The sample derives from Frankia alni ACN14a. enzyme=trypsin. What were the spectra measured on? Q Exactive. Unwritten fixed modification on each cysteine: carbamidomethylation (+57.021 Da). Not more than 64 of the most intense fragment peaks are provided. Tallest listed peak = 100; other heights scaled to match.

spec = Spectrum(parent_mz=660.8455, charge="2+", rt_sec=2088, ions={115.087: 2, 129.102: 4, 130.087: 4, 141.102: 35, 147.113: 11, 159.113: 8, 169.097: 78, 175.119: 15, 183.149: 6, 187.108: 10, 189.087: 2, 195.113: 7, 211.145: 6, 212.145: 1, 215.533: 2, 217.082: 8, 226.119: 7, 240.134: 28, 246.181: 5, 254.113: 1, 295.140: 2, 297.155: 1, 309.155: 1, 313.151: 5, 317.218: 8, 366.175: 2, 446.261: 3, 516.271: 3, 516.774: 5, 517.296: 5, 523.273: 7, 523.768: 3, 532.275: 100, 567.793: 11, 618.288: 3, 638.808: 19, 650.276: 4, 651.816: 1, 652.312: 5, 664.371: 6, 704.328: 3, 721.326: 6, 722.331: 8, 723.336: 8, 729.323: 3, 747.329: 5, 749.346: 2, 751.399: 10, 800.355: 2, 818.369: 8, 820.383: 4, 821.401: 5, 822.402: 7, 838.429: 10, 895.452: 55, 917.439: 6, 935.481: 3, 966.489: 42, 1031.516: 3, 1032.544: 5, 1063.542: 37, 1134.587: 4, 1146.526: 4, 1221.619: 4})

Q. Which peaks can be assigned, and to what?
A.
- 147.113: y1
- 246.181: y2
- 317.218: y3
- 446.261: y4
- 517.296: y5
- 664.371: y6
- 751.399: y7
- 838.429: y8
- 895.452: y9
- 966.489: y10
- 1063.542: y11
- 532.275: y11++
- 1134.587: y12
- 567.793: y12++
- 1221.619: y13
- 187.108: b2
- 129.102: y1-H2O
- 130.087: y1-NH3
- 821.401: y8-NH3
- 523.273: y11-H2O++
- 169.097: b2-H2O
- 240.134: b3-H2O
- 159.113: a2
- 226.119: internal PAG
- 297.155: internal APAG
- 313.151: internal PAGS

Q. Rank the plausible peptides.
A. VSAPAGSSFAEAVK 0.99

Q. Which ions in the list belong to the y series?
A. y1, y2, y3, y4, y5, y6, y7, y8, y9, y10, y11, y12 and y13.

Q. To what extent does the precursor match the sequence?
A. The error is +3.3 ppm relative to the theoretical m/z of 660.8433.

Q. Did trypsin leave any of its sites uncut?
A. No.